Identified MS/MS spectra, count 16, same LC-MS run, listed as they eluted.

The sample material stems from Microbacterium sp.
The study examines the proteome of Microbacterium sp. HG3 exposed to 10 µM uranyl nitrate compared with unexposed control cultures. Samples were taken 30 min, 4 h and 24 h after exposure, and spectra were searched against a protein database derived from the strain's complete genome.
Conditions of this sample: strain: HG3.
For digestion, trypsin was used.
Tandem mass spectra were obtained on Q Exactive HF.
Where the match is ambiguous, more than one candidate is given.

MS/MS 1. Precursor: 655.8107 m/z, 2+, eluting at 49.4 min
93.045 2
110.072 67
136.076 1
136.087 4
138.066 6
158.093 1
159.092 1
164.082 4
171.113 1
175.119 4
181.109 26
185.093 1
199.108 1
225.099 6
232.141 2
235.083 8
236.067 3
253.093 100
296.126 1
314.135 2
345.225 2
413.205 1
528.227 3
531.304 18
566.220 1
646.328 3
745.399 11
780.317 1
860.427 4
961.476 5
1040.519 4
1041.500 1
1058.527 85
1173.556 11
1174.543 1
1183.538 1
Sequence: HDPTDVDWLGR
Posterior probability: 0.99
Mods: none
Cleavages seen: 10 of 10
Order not shown by the fragments: none
Peaks accounted for: 110.07 imm H, 158.09 y1-17, 159.09 imm W, 171.11 internal-LG, 175.12 y1, 199.11 internal-PT, 225.10 a2, 232.14 y2, 235.08 b2-18, 253.09 b2, 296.13 internal-DPT-18, 314.14 internal-DPT, 345.23 y3, 413.21 internal-PTDV, 528.23 internal-PTDVD, 531.30 y4, 566.22 b5, 646.33 y5, 745.40 y6, 780.32 b7, 860.43 y7, 961.48 y8, 1040.52 y9-18, 1041.50 y9-17, 1058.53 y9, 1173.56 y10

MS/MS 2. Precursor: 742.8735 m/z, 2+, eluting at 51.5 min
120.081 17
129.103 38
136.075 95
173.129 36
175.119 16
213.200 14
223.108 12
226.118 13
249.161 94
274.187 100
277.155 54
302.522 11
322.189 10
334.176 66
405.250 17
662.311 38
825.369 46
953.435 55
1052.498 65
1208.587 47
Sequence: YLGVVQYGESDVR
Posterior probability: 0.99
Mods: none
Cleavages seen: 8 of 12
Order not shown by the fragments: Y1-L2, G8-D11
Peaks accounted for: 136.08 imm Y, 175.12 y1, 249.16 a2, 274.19 y2, 277.16 b2, 334.18 b3, 662.31 y6, 825.37 y7, 953.44 y8, 1052.50 y9, 1208.59 y11

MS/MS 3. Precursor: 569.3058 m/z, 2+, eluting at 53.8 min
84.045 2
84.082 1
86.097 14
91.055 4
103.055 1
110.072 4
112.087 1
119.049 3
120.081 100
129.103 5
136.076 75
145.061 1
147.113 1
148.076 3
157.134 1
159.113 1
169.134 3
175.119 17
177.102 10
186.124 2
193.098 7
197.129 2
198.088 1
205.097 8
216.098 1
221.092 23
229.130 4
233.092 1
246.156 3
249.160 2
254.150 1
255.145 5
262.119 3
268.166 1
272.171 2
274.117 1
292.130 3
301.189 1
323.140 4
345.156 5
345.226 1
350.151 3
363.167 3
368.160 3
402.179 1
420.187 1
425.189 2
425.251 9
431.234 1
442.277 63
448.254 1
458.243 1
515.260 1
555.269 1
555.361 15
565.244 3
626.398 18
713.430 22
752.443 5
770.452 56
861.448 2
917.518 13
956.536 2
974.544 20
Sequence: YGFGSAIPVAR
Posterior probability: 0.99
Mods: none
Cleavages seen: 10 of 10
Order not shown by the fragments: none
Peaks accounted for: 86.10 imm L/I, 112.09 imm R-17, 120.08 imm F, 136.08 imm Y, 145.06 internal-GS, 169.13 internal-PV-28, 175.12 y1, 177.10 internal-GF-28, 193.10 a2, 197.13 internal-PV, 198.09 internal-GSA-18, 205.10 internal-GF, 216.10 internal-GSA, 221.09 b2, 229.13 y2-17, 246.16 y2, 262.12 internal-GFG, 268.17 internal-PVA, 274.12 internal-FGS-18, 292.13 internal-FGS, 345.23 y3, 350.15 b3-18, 363.17 internal-FGSA, 368.16 b3, 425.25 y4-17, 442.28 y4, 555.36 y5, 565.24 b6-18, 626.40 y6, 713.43 y7, 752.44 y8-18, 770.45 y8, 917.52 y9, 956.54 y10-18, 974.54 y10

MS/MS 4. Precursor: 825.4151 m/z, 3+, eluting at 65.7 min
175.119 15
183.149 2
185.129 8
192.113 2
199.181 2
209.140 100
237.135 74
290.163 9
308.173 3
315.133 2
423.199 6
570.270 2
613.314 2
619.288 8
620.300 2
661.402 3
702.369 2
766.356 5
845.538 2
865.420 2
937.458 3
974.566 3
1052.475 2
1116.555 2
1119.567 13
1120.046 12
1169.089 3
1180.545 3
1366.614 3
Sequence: HVADFAETSAAERDELAPLYLR
Posterior probability: 0.90
Mods: none
Cleavages seen: 9 of 21
Order not shown by the fragments: A6-D14, L16-A17, P18-L21
Peaks accounted for: 175.12 y1, 185.13 internal-LA, 209.14 a2, 237.14 b2, 290.16 b3-18, 308.17 b3, 423.20 b4, 570.27 b5, 661.40 y5, 845.54 y7, 974.57 y8, 1119.57 y20(2+), 1169.09 y21(2+)

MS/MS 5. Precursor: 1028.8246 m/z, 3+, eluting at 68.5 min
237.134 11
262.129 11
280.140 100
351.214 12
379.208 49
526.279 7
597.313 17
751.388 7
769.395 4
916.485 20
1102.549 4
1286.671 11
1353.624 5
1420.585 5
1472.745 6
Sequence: AAHVFATAPDSDRASDADAIADLVEQSGQR
Posterior probability: 0.90
Mods: none
Cleavages seen: 9 of 29
Order not shown by the fragments: A1-H3, T7-A8, P9-D16, A17-D18, A19-I20, A21-D22, L23-R30
Peaks accounted for: 237.13 internal-HV, 262.13 b3-18, 280.14 b3, 351.21 a4, 379.21 b4, 526.28 b5, 597.31 b6, 751.39 b8-18, 769.40 b8, 916.49 y8, 1102.55 y10, 1286.67 y12, 1353.62 y26(2+), 1472.75 y14

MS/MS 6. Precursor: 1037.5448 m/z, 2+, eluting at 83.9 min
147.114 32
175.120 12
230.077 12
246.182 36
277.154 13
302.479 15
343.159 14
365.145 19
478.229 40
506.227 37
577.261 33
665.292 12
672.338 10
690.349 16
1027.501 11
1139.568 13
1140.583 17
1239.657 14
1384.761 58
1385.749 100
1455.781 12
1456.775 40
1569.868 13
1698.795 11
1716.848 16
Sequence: GGDYLLAPTHEEAFTLLVK
Posterior probability: 0.90
Mods: none
Cleavages seen: 6 of 18
Order not shown by the fragments: G1-D3, Y4-L5, P8-L17
Peaks accounted for: 147.11 y1, 230.08 b3, 246.18 y2, 478.23 a5, 506.23 b5, 665.29 internal-PTHEEA, 672.34 b7-18, 690.35 b7, 1384.76 y12, 1455.78 y13

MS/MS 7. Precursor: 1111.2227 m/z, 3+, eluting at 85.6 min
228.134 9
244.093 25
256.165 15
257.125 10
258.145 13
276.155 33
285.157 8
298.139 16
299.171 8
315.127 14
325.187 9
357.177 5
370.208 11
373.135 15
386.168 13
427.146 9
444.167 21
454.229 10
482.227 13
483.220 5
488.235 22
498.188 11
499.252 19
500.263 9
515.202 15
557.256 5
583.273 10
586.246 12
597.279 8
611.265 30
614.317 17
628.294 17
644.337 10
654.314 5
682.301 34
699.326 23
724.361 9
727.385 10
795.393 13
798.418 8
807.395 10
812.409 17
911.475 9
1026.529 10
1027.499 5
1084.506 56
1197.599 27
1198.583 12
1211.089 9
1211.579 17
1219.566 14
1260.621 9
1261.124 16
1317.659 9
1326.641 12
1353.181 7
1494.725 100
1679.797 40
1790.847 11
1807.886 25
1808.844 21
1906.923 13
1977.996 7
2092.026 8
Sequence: LAANEEAIVSELNAVQGQPAEIGGYYRPDEK
Posterior probability: 0.99
Mods: none
Cleavages seen: 21 of 30
Order not shown by the fragments: L1-A3, S10-L12, G17-Q18, P19-A20, G24-Y25, P28-D29, E30-K31
Peaks accounted for: 228.13 internal-LN, 244.09 internal-NE, 256.17 b3, 257.13 internal-AAN, 258.15 y2-18, 276.16 y2, 285.16 internal-NAV, 298.14 internal-PAE, 299.17 internal-LNA, 357.18 internal-ELN, 370.21 b4, 373.14 internal-NEE, 386.17 internal-AANE, 482.23 b5-17, 488.24 y4, 499.25 b5, 611.27 b6-17, 628.29 b6, 644.34 y5, 682.30 b7-17, 699.33 b7, 795.39 b8-17, 807.40 y6, 812.41 b8, 911.48 b9, 1027.50 y8, 1084.51 y9, 1197.60 y10, 1211.09 y22(2+), 1260.62 y23(2+), 1261.12 y23(2+) iso1, 1326.64 y11, 1494.73 y13, 1679.80 y15, 1790.85 y16-17, 1807.89 y16, 1906.92 y17, 1978.00 y18, 2092.03 y19

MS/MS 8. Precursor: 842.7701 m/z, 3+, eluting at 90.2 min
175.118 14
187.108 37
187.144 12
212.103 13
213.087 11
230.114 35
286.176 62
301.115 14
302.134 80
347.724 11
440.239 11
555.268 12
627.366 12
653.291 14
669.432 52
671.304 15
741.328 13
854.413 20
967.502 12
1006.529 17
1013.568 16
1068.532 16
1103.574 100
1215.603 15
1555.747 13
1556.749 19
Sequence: TALIQTIETPDGAFTILADDHQR
Posterior probability: 0.90
Mods: none
Cleavages seen: 10 of 22
Order not shown by the fragments: T1-L3, I4-T9, P10-A13, A18-D19, H21-Q22
Peaks accounted for: 175.12 y1, 212.10 internal-QT-18, 213.09 internal-PD, 230.11 internal-QT, 286.18 b3, 440.24 y3, 555.27 y4, 741.33 y6, 854.41 y7, 967.50 y8, 1068.53 y9, 1103.57 b21-18(2+), 1215.60 y10, 1555.75 y14, 1556.75 y14 iso1

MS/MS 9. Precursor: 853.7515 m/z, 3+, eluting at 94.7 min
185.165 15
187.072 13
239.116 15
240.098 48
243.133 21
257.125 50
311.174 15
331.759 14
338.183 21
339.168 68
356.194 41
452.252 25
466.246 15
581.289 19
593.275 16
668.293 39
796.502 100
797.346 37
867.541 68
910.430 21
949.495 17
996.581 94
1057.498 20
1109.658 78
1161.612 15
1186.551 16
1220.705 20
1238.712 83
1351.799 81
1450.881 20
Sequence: YLDLRPVTSDVDGAFLESDFGSR
Posterior probability: 0.90
Mods: none
Cleavages seen: 6 of 22
Order not shown by the fragments: Y1-D12, G13-A14, S18-D19, F20-R23
Peaks accounted for: 466.25 y4, 593.28 y11(2+), 668.29 y6, 797.35 y7, 910.43 y8, 1057.50 y9
Probably mixed in: QQVIELEAPLAQLVR [z=2] - 257.13 b2, 356.19 b3, 796.50 y7, 867.54 y8, 996.58 y9, 1238.71 y11, 1351.80 y12

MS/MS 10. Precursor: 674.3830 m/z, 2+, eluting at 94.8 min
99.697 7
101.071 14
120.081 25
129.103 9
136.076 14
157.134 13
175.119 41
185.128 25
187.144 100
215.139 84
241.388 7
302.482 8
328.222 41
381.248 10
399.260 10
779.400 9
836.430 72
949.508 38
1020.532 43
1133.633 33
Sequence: TLLALGTQLFDR
Posterior probability: 0.99
Mods: none
Cleavages seen: 6 of 11
Order not shown by the fragments: T1-L2, T7-D11
Peaks accounted for: 101.07 imm Q, 120.08 imm F, 157.13 internal-LA-28, 175.12 y1, 185.13 internal-LA, 187.14 a2, 215.14 b2, 328.22 b3, 381.25 b4-18, 399.26 b4, 779.40 y6, 836.43 y7, 949.51 y8, 1020.53 y9, 1133.63 y10

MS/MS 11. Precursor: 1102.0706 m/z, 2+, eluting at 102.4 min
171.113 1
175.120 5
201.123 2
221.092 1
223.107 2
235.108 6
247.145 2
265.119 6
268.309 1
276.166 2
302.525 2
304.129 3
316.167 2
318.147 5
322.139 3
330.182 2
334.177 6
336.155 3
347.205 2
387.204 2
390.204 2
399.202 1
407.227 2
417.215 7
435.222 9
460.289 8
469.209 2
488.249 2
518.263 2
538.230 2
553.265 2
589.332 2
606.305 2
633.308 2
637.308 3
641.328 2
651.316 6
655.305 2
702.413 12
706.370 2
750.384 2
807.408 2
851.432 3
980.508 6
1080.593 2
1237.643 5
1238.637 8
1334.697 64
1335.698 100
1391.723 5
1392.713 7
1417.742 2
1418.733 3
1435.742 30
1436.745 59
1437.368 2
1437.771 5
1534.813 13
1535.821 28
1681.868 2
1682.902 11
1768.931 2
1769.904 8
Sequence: LGYTSFVTPGTVYDLELATR
Posterior probability: 0.99
Mods: none
Cleavages seen: 14 of 19
Order not shown by the fragments: L1-G2, S5-F6, G10-V12, Y13-D14
Peaks accounted for: 171.11 b2, 175.12 y1, 276.17 y2, 304.13 internal-GYT-18, 316.17 b3-18, 318.15 internal-TSF-18, 322.14 internal-GYT, 330.18 y3-17, 334.18 b3, 336.16 internal-TSF, 347.21 y3, 407.23 a4, 417.22 b4-18, 435.22 b4, 460.29 y4, 518.26 internal-PGTVY, 589.33 y5, 651.32 b6-18, 702.41 y6, 750.38 b7-18, 851.43 b8-18, 980.51 y8, 1237.64 y11, 1334.70 y12, 1335.70 y12 iso1, 1417.74 y13-18, 1418.73 y13-18 iso1, 1435.74 y13, 1534.81 y14

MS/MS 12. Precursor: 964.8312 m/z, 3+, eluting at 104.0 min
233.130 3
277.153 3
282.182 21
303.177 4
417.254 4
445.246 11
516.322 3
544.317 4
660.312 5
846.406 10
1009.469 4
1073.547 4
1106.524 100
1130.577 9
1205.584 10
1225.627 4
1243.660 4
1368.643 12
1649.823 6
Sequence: SGAATVSEVSALGIPALYVPYSVGNGEQR
Posterior probability: 0.90
Mods: none
Cleavages seen: 10 of 28
Order not shown by the fragments: S1-L12, P15-L17, S22-V23, G24-E27, Q28-R29
Peaks accounted for: 277.15 internal-LY, 282.18 internal-IPA, 303.18 y2, 445.25 internal-PALY, 544.32 internal-PALYV, 660.31 y6, 846.41 y8, 1009.47 y9, 1073.55 b12, 1106.52 y10, 1130.58 b13, 1205.58 y11, 1225.63 b14-18, 1243.66 b14, 1368.64 y12, 1649.82 y15

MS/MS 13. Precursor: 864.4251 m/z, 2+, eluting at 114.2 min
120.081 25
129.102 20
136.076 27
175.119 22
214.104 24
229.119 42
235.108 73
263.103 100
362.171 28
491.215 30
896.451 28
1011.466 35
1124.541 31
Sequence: DFVELLDSGVYDDLK
Posterior probability: 0.90
Mods: none
Cleavages seen: 5 of 14
Order not shown by the fragments: D1-F2, D7-K15
Peaks accounted for: 120.08 imm F, 129.10 y1-18, 136.08 imm Y, 229.12 internal-VE, 235.11 a2, 263.10 b2, 362.17 b3, 491.22 b4, 1011.47 y9, 1124.54 y10

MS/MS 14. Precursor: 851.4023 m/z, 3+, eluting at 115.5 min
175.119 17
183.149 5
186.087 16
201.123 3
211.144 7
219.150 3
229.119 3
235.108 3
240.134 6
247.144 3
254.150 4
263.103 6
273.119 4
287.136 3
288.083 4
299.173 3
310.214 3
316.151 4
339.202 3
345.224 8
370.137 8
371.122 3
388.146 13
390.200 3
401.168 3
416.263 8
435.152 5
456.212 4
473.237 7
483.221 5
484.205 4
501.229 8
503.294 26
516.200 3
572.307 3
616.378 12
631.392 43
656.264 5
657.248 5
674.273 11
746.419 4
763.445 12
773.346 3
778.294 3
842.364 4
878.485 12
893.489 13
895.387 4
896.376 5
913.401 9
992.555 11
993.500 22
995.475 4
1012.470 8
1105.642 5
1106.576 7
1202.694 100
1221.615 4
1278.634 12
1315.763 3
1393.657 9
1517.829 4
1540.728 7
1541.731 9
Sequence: TGQESGNPAAVFDGDLDDFISAGIR
Posterior probability: 0.99
Mods: none
Cleavages seen: 16 of 24
Protein match: Peptide chain release factor 2 (prfB, A0ACD4BA32)
Order not shown by the fragments: T1-Q3, E4-N7, P8-A9, G23-I24
Peaks accounted for: 175.12 y1, 240.13 internal-PAA, 287.14 b3, 288.08 internal-DGD, 339.20 internal-PAAV, 345.22 y3, 401.17 internal-DGDL, 416.26 y4, 435.15 internal-FDGD, 503.29 y5, 616.38 y6, 656.26 b7-18, 657.25 b7-17, 674.27 b7, 746.42 y7-17, 763.45 y7, 842.36 b9, 895.39 b10-18, 896.38 b10-17, 913.40 b10, 993.50 y9, 1012.47 b11, 1106.58 y10, 1221.62 y11, 1278.63 y12, 1393.66 y13, 1540.73 y14, 1541.73 y14 iso1
Probably mixed in: GQSDIPLVFDPFLVR [z=2] - 186.09 b2, 273.12 b3, 388.15 b4, 501.23 b5, 631.39 y5, 893.49 y7, 992.56 y8, 1105.64 y9, 1202.69 y10, 1517.83 y13

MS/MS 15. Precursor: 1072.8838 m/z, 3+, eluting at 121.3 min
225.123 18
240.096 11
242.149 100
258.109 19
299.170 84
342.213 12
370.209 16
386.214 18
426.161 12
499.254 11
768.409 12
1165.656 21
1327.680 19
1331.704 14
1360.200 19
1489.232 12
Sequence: LQGAEGPVVAVSDFMHAVQDQIRPWVPNR
Posterior probability: 0.90
Mods: none
Cleavages seen: 7 of 28
Order not shown by the fragments: L1-Q2, G6-D20, Q21-R23, P24-V26, P27-R29
Peaks accounted for: 225.12 b2-17, 240.10 internal-GAE-18, 242.15 b2, 258.11 internal-GAE, 299.17 b3, 342.21 a4, 370.21 b4, 386.21 y3, 499.25 b5, 768.41 y6, 1165.66 y9

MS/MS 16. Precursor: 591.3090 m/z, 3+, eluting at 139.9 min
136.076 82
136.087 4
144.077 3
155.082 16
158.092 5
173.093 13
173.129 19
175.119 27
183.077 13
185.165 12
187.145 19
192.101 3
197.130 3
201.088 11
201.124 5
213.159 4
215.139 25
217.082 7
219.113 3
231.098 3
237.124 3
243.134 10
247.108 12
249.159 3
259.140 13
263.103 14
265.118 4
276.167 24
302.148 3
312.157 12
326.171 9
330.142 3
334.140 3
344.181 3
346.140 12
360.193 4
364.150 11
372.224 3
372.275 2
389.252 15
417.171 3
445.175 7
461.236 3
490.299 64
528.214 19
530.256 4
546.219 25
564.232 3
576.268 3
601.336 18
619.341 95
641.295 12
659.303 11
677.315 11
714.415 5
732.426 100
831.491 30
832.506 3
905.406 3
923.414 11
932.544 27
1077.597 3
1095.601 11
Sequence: EAFDTLYTVLETLTR
Posterior probability: 0.99
Mods: none
Cleavages seen: 11 of 14
Order not shown by the fragments: E1-A2, F3-T5
Peaks accounted for: 136.08 imm Y, 158.09 y1-17, 173.09 a2, 173.13 internal-TV-28, 175.12 y1, 183.08 b2-18, 185.17 internal-VL-28, 187.15 internal-TL-28, 197.13 internal-TL-18, 201.09 b2, 201.12 internal-TV, 213.16 internal-VL, 215.14 internal-TL, 217.08 internal-DT, 219.11 internal-AF, 231.10 internal-ET, 237.12 internal-YT-28, 243.13 internal-LE, 247.11 internal-YT-18, 259.14 y2-17, 263.10 internal-FD, 265.12 internal-YT, 276.17 y2, 326.17 internal-LET-18, 330.14 b3-18, 334.14 internal-AFD, 344.18 internal-LET, 346.14 internal-FDT-18, 364.15 internal-FDT, 372.22 y3-17, 389.25 y3, 445.18 b4-18, 490.30 y4, 546.22 b5-18, 564.23 b5, 601.34 y5-18, 619.34 y5, 659.30 b6-18, 677.32 b6, 714.42 y6-18, 732.43 y6, 831.49 y7, 923.41 b8-18, 932.54 y8, 1077.60 y9-18, 1095.60 y9